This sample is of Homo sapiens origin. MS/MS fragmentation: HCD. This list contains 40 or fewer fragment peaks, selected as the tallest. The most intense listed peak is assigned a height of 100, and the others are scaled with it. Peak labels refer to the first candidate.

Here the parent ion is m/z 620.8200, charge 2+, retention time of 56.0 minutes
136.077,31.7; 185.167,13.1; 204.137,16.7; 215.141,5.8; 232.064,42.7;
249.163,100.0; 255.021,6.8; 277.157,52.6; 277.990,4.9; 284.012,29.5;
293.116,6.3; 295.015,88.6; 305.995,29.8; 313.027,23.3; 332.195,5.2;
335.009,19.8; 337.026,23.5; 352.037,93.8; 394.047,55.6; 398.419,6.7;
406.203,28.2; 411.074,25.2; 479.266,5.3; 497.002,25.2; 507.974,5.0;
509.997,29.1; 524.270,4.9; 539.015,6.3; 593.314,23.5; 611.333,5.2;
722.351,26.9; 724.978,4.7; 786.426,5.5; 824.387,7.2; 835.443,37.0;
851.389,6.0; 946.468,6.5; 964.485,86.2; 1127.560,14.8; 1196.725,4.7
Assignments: 204.137 y_2, 332.195 y_3, 479.266 y_4, 593.314 y_5, 722.351 y_6, 835.443 y_7, 964.485 y_8, 1127.560 y_9, 277.157 b_2, 406.203 b_3, 946.468 y_8-H2O, 249.163 a_2, 293.116 int(YE), 136.077 immonium Y
Best candidate: LYELENFQGK
ID confidence: very high, 99%
Formula: C57H85N13O18
Precursor error: +9.6 ppm
Explained intensity: 43%
Bonds covered: 8 of 9
Protein match: Beta-crystallin B3 (CRYBB3, P26998)
Residues: 28-37
Species: Homo sapiens
Stretches of unproven order: G9-K10